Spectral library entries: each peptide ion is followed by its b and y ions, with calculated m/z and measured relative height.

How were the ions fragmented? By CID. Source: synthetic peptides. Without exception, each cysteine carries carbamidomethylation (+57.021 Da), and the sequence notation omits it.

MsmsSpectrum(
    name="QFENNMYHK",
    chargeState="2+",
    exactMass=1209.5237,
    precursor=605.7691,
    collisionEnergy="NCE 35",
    productMz=[276.134, 284.172, 346.663, 403.684, 405.177, 447.235, 468.206, 519.220, 532.716, 541.740, 578.276, 633.263, 692.318, 764.303, 806.361, 927.367, 935.404, 1064.425, 1082.472],
    ab=[24, 33, 4, 10, 18, 39, 14, 16, 48, 51, 35, 7, 30, 8, 44, 16, 100, 36, 13],
    assignment=["b2+", "y2+", "y5++", "y6++", "b3+", "y3+", "y7++", "b4+", "b8++", "y8++", "y4+", "b5+", "y5+", "b6+", "y6+", "b7+", "y7+", "b8+", "y8+"]
)

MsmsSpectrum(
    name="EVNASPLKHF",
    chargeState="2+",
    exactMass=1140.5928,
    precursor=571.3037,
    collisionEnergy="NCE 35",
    productMz=[166.086, 229.118, 303.145, 321.192, 343.161, 364.708, 400.227, 414.198, 420.235, 431.240, 457.248, 488.764, 501.230, 506.782, 544.324, 598.283, 641.377, 711.367, 728.409, 799.446, 839.462, 913.489, 976.521, 1012.557],
    ab=[8, 4, 18, 2, 8, 5, 3, 7, 4, 4, 51, 100, 9, 14, 15, 1, 42, 5, 30, 12, 3, 17, 21, 3],
    assignment=["y1+", "b2+", "y2+", "y5++", "b3+", "y6++", "y7++", "b4+", "b8++", "y3+", "y8++", "b9++", "b5+", "y9++", "y4+", "b6+", "y5+", "b7+", "y6+", "y7+", "b8+", "y8+", "b9+", "y9+"]
)

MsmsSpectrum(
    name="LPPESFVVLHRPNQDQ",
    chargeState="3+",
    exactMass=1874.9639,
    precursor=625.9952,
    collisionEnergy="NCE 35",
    productMz=[211.144, 262.103, 308.197, 390.162, 437.239, 504.205, 504.254, 524.271, 560.313, 601.258, 603.323, 638.364, 671.340, 676.857, 720.373, 757.359, 770.408, 784.894, 807.941, 833.421, 865.455, 869.477, 881.947, 894.418, 982.561, 1007.502, 1106.570, 1119.620, 1205.639, 1275.721],
    ab=[2, 1, 1, 1, 1, 1, 1, 1, 2, 1, 1, 1, 1, 1, 1, 1, 1, 1, 1, 100, 5, 1, 4, 1, 1, 1, 1, 1, 1, 1],
    assignment=["b2+", "y2+", "b3+", "y3+", "b4+", "y4+", "y8++", "b5+", "b10++", "y5+", "y10++", "b11++", "b6+", "y11++", "y12++", "y6+", "b7+", "y13++", "b14++", "y14++", "b15++", "b8+", "y15++", "y7+", "b9+", "y8+", "y9+", "b10+", "y10+", "b11+"]
)

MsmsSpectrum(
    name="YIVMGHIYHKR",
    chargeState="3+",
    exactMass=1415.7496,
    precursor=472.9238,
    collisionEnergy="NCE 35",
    productMz=[175.119, 220.640, 277.155, 302.172, 303.214, 351.176, 376.223, 427.243, 440.273, 455.754, 489.249, 507.264, 521.274, 557.779, 564.285, 570.808, 603.336, 621.826, 627.350, 701.344, 716.420, 814.428, 910.501],
    ab=[3, 1, 16, 1, 1, 1, 3, 1, 1, 11, 1, 1, 20, 1, 1, 100, 1, 2, 7, 1, 1, 1, 1],
    assignment=["y1+", "y3++", "b2+", "y4++", "y2+", "b6++", "b3+", "y6++", "y3+", "y7++", "b8++", "b4+", "y8++", "b9++", "b5+", "y9++", "y4+", "b10++", "y10++", "b6+", "y5+", "b7+", "y7+"]
)

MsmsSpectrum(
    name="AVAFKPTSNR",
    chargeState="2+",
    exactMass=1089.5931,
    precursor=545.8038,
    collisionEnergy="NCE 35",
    productMz=[171.113, 175.119, 242.150, 259.160, 289.162, 351.698, 358.211, 376.194, 389.218, 425.233, 460.751, 477.242, 510.285, 517.313, 574.294, 614.366, 702.389, 715.414, 802.446, 849.458, 916.489, 920.495, 1019.563],
    ab=[5, 3, 16, 1, 2, 6, 1, 1, 8, 6, 42, 2, 7, 2, 100, 1, 19, 1, 1, 7, 1, 10, 1],
    assignment=["b2+", "y1+", "b3+", "b5++", "y2+", "y6++", "b7++", "y3+", "b4+", "y7++", "y8++", "y4+", "y9++", "b5+", "y5+", "b6+", "y6+", "b7+", "b8+", "y7+", "b9+", "y8+", "y9+"]
)

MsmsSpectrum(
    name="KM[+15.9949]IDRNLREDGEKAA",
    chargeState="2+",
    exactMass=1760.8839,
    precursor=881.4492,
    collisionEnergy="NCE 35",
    productMz=[389.222, 475.251, 504.249, 586.814, 629.829, 644.327, 660.350, 719.321, 737.359, 743.884, 774.393, 801.407, 817.402, 836.925, 988.506, 1043.578, 1102.549, 1258.650, 1287.647],
    ab=[10, 38, 35, 12, 100, 82, 7, 8, 30, 6, 34, 30, 33, 41, 18, 7, 30, 69, 39],
    assignment=["b3+", "y5+", "b4+", "b9++", "y11++", "b10++", "b5+", "y7+", "b12++", "y13++", "b6+", "b13++", "y14++", "b14++", "y9+", "b8+", "y10+", "y11+", "b10+"]
)

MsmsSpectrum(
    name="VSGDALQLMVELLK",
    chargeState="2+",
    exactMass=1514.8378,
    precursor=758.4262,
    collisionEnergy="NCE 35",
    productMz=[244.129, 260.197, 359.156, 373.281, 423.262, 430.193, 487.291, 502.324, 543.277, 579.352, 601.392, 665.376, 671.336, 708.892, 732.432, 784.420, 845.516, 915.460, 973.575, 1014.529, 1086.659, 1143.571, 1157.696, 1256.656, 1272.723, 1329.745, 1369.740, 1416.777],
    ab=[7, 32, 22, 42, 3, 12, 19, 53, 36, 6, 54, 12, 83, 22, 90, 32, 86, 100, 95, 40, 39, 26, 21, 34, 40, 13, 33, 4],
    assignment=["b3+", "y2+", "b4+", "y3+", "y7++", "b5+", "y8++", "y4+", "b6+", "y10++", "y5+", "y12++", "b7+", "y13++", "y6+", "b8+", "y7+", "b9+", "y8+", "b10+", "y9+", "b11+", "y10+", "b12+", "y11+", "y12+", "b13+", "y13+"]
)